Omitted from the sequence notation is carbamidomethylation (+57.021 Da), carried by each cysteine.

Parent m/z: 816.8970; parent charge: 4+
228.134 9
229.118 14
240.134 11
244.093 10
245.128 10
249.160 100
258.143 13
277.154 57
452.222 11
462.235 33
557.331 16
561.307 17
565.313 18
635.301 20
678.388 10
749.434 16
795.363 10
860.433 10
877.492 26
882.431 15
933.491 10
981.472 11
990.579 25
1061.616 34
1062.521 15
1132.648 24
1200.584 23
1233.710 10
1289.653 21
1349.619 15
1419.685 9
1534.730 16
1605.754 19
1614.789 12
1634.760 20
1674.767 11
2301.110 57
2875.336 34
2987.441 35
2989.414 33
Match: LYLDDSEKPLEENLADNDKECVIVWEK
Match probability: 99%
Mods: only the fixed ones; Molecular formula: C143H222N34O51S; Theoretical neutral mass: 3263.5544 Da; Mass error: +1.4 ppm; Taxon: Mus musculus; Order not shown by the fragments: L1-Y2, S6-K8, P9-E11, E12-L14, N17-K19, C21-I23, E26-K27
Annotated peaks:
249.160 → a2+
277.154 → b2+
2301.110 → y19+
2875.336 → y24+
462.235 → y3+
2989.414 → b25+
1605.754 → y13+
561.307 → y4+
1534.730 → y12+
1062.521 → y8+
882.431 → y22+++
229.118 → internal-LD
258.143 → y2-H2O+
981.472 → y16++
244.093 → internal-EN
933.491 → y7+
228.134 → internal-NL
1419.685 → y11+

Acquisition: Species of origin: Mus musculus. Sample details: strain: NOD; material: pancreatic islets. Protease used: trypsin. These spectra were measured on timsTOF. Peaks come from MaxQuant's processed lists, in which most multiply charged fragments are given as 1+.